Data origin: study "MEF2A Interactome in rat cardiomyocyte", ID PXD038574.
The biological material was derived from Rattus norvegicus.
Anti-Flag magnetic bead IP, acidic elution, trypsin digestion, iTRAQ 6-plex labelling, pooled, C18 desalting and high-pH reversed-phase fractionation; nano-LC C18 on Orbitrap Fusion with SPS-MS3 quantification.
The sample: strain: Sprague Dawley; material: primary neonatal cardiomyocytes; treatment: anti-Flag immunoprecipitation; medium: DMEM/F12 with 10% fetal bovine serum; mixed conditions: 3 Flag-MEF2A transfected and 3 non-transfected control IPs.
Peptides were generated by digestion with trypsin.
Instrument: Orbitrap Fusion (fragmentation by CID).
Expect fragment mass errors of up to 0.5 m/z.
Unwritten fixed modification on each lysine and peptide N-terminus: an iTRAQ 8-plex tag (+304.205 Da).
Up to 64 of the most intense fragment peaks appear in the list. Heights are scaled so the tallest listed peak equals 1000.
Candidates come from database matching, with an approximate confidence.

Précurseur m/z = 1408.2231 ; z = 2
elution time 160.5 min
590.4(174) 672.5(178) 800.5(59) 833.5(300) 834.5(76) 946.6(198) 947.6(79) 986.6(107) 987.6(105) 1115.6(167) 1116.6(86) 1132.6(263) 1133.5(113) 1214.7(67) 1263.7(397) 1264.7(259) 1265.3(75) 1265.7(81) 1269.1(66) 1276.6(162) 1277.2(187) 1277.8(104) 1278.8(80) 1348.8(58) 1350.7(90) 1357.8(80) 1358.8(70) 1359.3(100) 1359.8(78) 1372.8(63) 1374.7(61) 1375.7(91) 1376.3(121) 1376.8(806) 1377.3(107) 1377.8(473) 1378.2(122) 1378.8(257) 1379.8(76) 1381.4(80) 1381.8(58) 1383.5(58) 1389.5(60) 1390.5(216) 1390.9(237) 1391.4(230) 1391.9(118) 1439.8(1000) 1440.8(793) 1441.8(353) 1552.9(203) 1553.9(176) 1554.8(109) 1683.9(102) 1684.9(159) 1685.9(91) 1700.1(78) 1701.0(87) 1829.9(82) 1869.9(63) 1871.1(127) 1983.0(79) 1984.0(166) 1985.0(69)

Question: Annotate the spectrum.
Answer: 1439.8 = y12, 1376.8 = b9, 1440.8 = y12 iso1, 1263.7 = b8, 833.5 = b5, 1132.6 = b7, 1264.7 = b8 iso1, 1552.9 = y13, 946.6 = b6, 672.5 = y6, 1553.9 = y13 iso1, 590.4 = b3, 1115.6 = y9 or b7-NH3, 1133.5 = b7 iso1, 986.6 = y8, 1683.9 = y14, 1701.0 = b12, 1829.9 = b13, 947.6 = b6 iso1, 1983.0 = y16, 1359.8 = b9-NH3, 834.5 = b5 iso1, 1214.7 = y10, 1869.9 = y15, 800.5 = y7, 1348.8 = a9

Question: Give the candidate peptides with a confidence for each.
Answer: LGDQDLWMLPQVEWQPGETLR (0.99)

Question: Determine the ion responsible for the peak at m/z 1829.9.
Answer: The peak at m/z 1829.9 belongs to b13, i.e. the first 13 residues (LGDQDLWMLPQVE), charge 1+.

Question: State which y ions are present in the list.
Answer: y6, y7, y8, y10, y12, y13, y14, y15 and y16.

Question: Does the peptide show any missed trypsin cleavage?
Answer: No missed cleavages.

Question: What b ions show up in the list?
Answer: b3, b5, b6, b7, b8, b9, b12 and b13.